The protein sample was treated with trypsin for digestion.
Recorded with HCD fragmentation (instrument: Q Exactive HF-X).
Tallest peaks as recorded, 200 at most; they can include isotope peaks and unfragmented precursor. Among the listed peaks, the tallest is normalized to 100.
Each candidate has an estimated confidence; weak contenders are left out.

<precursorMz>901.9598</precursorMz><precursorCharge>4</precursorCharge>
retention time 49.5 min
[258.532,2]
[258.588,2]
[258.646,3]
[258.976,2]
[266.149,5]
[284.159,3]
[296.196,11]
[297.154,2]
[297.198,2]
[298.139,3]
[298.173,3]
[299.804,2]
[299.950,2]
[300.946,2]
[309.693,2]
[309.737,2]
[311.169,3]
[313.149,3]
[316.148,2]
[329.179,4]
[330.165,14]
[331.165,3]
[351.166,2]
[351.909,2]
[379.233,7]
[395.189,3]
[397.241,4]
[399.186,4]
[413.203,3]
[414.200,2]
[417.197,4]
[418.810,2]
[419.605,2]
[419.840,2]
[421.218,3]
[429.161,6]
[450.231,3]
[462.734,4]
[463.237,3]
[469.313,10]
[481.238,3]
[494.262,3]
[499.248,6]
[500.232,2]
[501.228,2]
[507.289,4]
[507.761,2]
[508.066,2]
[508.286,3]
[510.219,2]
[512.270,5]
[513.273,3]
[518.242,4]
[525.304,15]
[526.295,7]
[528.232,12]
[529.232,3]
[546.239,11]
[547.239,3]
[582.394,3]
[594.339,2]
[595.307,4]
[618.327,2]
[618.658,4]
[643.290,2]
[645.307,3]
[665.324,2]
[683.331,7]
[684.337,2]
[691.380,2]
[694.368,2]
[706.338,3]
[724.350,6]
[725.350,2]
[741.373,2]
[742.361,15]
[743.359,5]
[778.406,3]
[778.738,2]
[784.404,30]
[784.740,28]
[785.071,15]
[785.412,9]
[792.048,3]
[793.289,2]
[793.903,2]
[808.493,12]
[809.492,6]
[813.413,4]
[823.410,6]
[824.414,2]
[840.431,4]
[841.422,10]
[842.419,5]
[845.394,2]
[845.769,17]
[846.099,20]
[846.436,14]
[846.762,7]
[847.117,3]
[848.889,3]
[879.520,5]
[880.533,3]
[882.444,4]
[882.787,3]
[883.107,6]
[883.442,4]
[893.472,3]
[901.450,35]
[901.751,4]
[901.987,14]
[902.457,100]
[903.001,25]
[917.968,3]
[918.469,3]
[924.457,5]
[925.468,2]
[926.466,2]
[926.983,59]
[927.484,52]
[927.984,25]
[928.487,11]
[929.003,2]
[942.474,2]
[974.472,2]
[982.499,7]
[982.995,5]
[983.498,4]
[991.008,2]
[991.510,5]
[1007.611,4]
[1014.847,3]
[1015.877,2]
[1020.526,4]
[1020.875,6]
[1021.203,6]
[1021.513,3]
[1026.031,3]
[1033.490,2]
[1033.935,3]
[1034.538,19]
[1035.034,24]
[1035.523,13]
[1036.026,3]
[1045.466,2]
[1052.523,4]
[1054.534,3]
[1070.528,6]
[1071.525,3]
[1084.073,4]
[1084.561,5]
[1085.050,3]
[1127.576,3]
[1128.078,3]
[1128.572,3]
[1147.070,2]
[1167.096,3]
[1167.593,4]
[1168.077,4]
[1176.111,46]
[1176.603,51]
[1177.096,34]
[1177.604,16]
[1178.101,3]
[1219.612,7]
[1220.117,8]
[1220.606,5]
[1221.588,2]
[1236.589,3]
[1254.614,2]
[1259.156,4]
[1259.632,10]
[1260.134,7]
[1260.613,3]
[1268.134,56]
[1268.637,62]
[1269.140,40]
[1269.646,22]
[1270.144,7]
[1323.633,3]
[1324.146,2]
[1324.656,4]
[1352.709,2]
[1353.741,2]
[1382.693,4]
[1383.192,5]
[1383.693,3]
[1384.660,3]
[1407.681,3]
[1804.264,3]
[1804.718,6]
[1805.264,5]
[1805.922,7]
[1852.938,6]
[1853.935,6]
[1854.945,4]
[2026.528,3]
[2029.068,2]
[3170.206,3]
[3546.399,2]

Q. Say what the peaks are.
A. 266.15 = int(PSV-H2O); 284.16 = int(PSV); 296.20 = int(PVV); 297.20 = int(PVV) M+1; 298.14 = int(APE); 311.17 = int(VTQ-H2O); 313.15 = int(QPS); 316.15 = int(EVS); 329.18 = int(VTQ); 330.17 = b3; 331.17 = b3 M+1; 397.24 = int(PVVT); 399.19 = b4-H2O; 413.20 = int(VSEP); 417.20 = b4; 469.31 = y4; 494.26 = y13+++; 499.25 = int(PSVSQ); 501.23 = int(PSTSQ); 518.24 = a5; 525.30 = int(PVVTQ); 528.23 = b5-H2O; 529.23 = b5-H2O M+1; 546.24 = b5; 547.24 = b5 M+1; 582.39 = y5; 618.33 = y17+++; 618.66 = y17+++ M+1; 643.29 = b6; 724.35 = b7-H2O; 725.35 = b7-H2O M+1; 742.36 = b7; 743.36 = b7 M+1; 784.40 = y22+++; 784.74 = y22+++ M+1; 785.07 = y22+++ M+2; 785.41 = y22+++ M+3; 808.49 = y7; 809.49 = y7 M+1; 813.41 = y23+++; 823.41 = b8-H2O; 824.41 = b8-H2O M+1; 841.42 = b8; 842.42 = b8 M+1; 845.77 = y24+++; 846.10 = y24+++ M+1; 846.44 = y24+++ M+2; 879.52 = y8; 917.97 = y17-H2O++; 918.47 = y17-H2O++ M+1; 924.46 = b9-H2O; 925.47 = b9-H2O M+1; 926.47 = b9-H2O M+2; 926.98 = y17++; 927.48 = y17++ M+1; 927.98 = y17++ M+2; 928.49 = y17++ M+3; 942.47 = b9; 982.50 = y18-NH3++; 983.00 = y18-NH3++ M+1; 983.50 = y18-NH3++ M+2; 991.01 = y18++; 991.51 = y18++ M+1; 1007.61 = y9; 1020.53 = y29+++; 1026.03 = y19-NH3++; 1034.54 = y19++; 1035.03 = y19++ M+1; 1052.52 = b10-H2O; 1070.53 = b10; 1071.53 = b10 M+1; 1084.07 = y20++; 1127.58 = y21++; 1128.08 = y21++ M+1; 1128.57 = y21++ M+2; 1167.10 = y22-H2O++; 1167.59 = y22-H2O++ M+1; 1176.11 = y22++; 1176.60 = y22++ M+1; 1177.10 = y22++ M+2; 1177.60 = y22++ M+3; 1219.61 = y23++; 1220.12 = y23++ M+1; 1236.59 = b12-H2O; 1254.61 = b12; 1259.16 = y24-H2O++; 1259.63 = y24-NH3++; 1260.13 = y24-NH3++ M+1; 1268.13 = y24++; 1268.64 = y24++ M+1; 1269.14 = y24++ M+2; 1269.65 = y24++ M+3; 1352.71 = y12; 1382.69 = y26++; 1383.19 = y26++ M+1; 1383.69 = y26++ M+2; 1852.94 = y17; 1853.94 = y17 M+1; 1854.95 = y17 M+2

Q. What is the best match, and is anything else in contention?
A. TEVSEPVVTQPSPSVSQPSTSQSEEKAPELPKPK (confidence 0.99)

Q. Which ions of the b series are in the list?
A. b3, b4, b5, b6, b7, b8, b9, b10 and b12.

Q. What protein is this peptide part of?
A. AN1-type zinc finger protein 5 (ZFAND5, O76080), residues 117 to 150.

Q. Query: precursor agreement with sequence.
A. That is an error of -1.5 ppm, since the calculated m/z is 901.9612.